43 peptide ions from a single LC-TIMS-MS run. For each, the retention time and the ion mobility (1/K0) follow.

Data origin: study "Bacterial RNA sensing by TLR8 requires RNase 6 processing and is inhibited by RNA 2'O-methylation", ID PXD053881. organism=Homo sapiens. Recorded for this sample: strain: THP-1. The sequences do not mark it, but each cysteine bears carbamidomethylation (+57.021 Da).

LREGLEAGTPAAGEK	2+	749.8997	14.9	1.011
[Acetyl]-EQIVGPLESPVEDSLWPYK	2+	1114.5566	89.2	1.236
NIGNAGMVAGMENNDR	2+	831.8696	36.2	1.022
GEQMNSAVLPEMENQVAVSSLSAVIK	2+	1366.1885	86.1	1.392
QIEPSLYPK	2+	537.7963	34.3	0.897
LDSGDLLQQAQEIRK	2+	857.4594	56.7	1.113
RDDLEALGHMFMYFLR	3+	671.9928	91.5	0.977
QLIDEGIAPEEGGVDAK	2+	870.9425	50.2	1.052
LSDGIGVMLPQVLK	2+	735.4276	81.3	1.013
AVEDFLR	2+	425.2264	41.3	0.776
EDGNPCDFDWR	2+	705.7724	48.2	0.944
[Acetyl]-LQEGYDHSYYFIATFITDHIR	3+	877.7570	91.2	1.089
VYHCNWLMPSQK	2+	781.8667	39.3	1.024
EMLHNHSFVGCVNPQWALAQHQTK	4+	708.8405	52.7	0.965
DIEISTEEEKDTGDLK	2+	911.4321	38.0	1.128
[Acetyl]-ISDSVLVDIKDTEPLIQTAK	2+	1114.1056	84.1	1.343
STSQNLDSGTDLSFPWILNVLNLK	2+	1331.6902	95.2	1.390
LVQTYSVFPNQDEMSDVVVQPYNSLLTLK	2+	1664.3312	89.7	1.521
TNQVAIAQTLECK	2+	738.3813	40.3	1.013
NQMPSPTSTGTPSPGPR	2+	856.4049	25.6	1.042
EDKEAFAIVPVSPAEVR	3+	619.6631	64.0	0.875
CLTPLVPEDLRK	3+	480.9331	48.4	0.801
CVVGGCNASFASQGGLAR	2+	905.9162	41.8	1.070
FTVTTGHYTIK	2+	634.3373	32.7	0.994
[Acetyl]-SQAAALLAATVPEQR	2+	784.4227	44.0	1.067
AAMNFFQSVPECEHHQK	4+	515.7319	41.3	0.763
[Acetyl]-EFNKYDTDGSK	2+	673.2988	18.7	0.954
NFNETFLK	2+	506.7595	43.6	0.839
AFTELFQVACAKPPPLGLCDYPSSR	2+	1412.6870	83.4	1.427
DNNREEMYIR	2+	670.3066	17.5	0.965
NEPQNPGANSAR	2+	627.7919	6.2	0.908
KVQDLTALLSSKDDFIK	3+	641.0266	71.0	0.933
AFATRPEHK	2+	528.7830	2.8	0.837
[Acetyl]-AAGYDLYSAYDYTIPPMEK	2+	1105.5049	81.0	1.229
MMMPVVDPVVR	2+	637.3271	66.5	0.917
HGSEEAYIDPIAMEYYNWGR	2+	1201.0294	78.7	1.267
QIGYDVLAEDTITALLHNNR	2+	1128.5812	88.8	1.356
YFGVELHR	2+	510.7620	36.0	0.838
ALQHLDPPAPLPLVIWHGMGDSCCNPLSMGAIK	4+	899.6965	87.2	0.954
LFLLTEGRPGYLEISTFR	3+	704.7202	82.8	0.902
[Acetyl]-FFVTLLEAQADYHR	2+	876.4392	93.0	1.166
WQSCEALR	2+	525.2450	20.3	0.854
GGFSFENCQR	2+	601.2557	29.3	0.897